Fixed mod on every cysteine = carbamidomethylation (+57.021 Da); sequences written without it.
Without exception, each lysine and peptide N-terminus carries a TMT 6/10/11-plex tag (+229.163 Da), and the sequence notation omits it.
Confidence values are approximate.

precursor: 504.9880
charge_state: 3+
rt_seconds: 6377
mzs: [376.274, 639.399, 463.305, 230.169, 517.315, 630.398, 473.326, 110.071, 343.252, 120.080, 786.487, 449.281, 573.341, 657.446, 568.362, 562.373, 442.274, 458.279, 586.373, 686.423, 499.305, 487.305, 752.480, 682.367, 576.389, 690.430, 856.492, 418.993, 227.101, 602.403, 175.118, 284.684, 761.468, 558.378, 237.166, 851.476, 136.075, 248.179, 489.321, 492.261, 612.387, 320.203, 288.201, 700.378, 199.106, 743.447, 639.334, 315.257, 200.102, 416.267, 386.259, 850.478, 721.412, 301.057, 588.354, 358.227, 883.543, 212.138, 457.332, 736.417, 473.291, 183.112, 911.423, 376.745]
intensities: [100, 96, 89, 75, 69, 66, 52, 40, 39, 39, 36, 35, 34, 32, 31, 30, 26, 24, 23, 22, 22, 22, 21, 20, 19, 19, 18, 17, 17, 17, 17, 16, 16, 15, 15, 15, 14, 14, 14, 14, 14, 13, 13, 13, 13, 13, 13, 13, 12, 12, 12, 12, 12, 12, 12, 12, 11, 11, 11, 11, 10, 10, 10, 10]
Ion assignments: {"y1": 376.274, "y2": 463.305, "y3": 562.373, "y4": 690.430, "y5": 761.468, "b1": 343.252, "b3": 568.362, "b4": 639.399, "b5": 752.480, "a1": 315.257, "precursor-NH3+++": 499.305, "tag ion": 230.169}
Interpretation: IPQAIAQVSK
How sure: near certain, 99%
Competing matches: none
Mods: only the fixed ones
Chemical formula: C63[13C]8H123N15[15N]2O18
Matched intensity: 35%
Source protein: NADH dehydrogenase [ubiquinone] 1 alpha subcomplex subunit 9, mitochondrial (NDUFA9, A0ABI7ZGA4)
Protein positions: 154-163
Taxon: Felis catus
Residues the ladder does not order: P2-Q3

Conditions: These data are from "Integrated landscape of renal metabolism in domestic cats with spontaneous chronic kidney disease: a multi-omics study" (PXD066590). The sample is from Felis catus. Recorded for this sample: material: kidney cortex. The digest was prepared with trypsin. Source instrument: Orbitrap Fusion Lumos.